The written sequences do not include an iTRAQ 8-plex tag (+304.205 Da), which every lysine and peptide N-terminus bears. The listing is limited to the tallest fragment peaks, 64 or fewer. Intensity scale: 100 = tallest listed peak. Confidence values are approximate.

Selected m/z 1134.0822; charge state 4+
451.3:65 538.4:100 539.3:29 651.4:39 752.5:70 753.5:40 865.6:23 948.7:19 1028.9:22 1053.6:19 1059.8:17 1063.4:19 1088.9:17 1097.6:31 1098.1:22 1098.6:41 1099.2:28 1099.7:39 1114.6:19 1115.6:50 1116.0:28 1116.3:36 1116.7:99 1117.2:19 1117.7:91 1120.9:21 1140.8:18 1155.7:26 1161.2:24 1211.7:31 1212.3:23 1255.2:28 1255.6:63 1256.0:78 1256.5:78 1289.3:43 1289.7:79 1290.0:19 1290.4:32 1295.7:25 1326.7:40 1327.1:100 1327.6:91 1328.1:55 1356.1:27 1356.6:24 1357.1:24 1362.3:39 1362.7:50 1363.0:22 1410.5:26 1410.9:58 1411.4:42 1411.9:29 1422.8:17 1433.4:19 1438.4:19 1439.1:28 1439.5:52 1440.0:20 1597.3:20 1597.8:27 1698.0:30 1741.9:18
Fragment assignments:
y1: 451.3
y2: 538.4
y2 13C: 539.3
y3: 651.4
y4: 752.5
y4 13C: 753.5
y5: 865.6
y6-18: 948.7
y7: 1053.6
y8: 1140.8
y17-18^2+: 1212.3
y27-18^2+: 1741.9
Candidates:
- VDNALQSGNSQESVTEQDSKDSTYSLSSTLTLSK via the M+1 peak 0.15
- VDNALQSGNSQESVTEQ(deam)DSKDSTYSLSSTLTLSK 0.10
- VDNALQSGNSQ(deam)ESVTEQDSKDSTYSLSSTLTLSK 0.10
- VDNALQSGN(deam)SQESVTEQDSKDSTYSLSSTLTLSK 0.10
- something unlisted 0.55

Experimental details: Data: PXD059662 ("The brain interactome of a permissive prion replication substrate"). Biological source: Mus musculus. Recorded for this sample: material: brain; treatment: in vivo formaldehyde crosslinking (transcardiac perfusion); extract: anti-PrP immunoprecipitation eluate (HuM-D18 Fab), tryptic peptides. Proteins were digested with trypsin. Fragmentation was carried out by CID, with Orbitrap Fusion as the instrument. Fragment m/z values are accurate only to about 0.5.